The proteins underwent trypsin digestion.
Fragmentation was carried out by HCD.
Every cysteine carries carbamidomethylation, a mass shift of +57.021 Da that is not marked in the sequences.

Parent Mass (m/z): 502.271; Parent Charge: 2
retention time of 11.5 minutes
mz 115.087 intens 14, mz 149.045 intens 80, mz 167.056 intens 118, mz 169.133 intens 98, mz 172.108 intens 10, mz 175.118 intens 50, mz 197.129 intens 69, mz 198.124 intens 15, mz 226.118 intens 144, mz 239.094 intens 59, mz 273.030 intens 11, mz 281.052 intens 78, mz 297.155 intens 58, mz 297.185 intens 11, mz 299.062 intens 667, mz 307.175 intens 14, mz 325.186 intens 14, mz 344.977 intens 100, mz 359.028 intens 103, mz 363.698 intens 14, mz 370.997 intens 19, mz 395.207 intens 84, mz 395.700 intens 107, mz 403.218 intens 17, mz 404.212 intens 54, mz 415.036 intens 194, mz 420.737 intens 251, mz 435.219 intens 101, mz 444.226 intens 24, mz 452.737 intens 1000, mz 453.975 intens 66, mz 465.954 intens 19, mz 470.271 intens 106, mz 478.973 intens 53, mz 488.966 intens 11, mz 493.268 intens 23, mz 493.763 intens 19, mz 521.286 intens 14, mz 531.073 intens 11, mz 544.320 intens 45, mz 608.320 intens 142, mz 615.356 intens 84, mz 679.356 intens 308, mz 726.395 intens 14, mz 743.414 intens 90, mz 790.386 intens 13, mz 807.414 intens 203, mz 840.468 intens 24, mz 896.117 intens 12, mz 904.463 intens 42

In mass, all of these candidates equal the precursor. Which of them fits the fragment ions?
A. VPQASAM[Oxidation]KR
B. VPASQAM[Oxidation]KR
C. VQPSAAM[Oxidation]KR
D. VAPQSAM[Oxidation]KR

VPQASAM[Oxidation]KR, option A. b and y ions that find a matching peak: 10 for A, 7 for B, 6 for C and 5 for D.

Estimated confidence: 0.99
Identified fragments:
m/z 169.133: a2
m/z 175.118: y1
m/z 197.129: b2
m/z 198.124: internal PQ-CO
m/z 226.118: internal PQ
m/z 297.155: internal PQA
m/z 307.175: b3-H2O
m/z 325.186: b3
m/z 395.207: y7-H2O^2
m/z 395.700: y7-NH3^2
m/z 404.212: y7^2
m/z 420.737: y8-CH4SO^2
m/z 444.226: y8-NH3^2
m/z 452.737: y8^2
m/z 470.271: precursor-CH4SO^2
m/z 493.268: precursor-H2O^2
m/z 493.763: precursor-NH3^2
m/z 521.286: y4
m/z 544.320: y5-CH4SO
m/z 608.320: y5
m/z 615.356: y6-CH4SO
m/z 679.356: y6
m/z 743.414: y7-CH4SO
m/z 790.386: y7-NH3
m/z 807.414: y7
m/z 840.468: y8-CH4SO
m/z 904.463: y8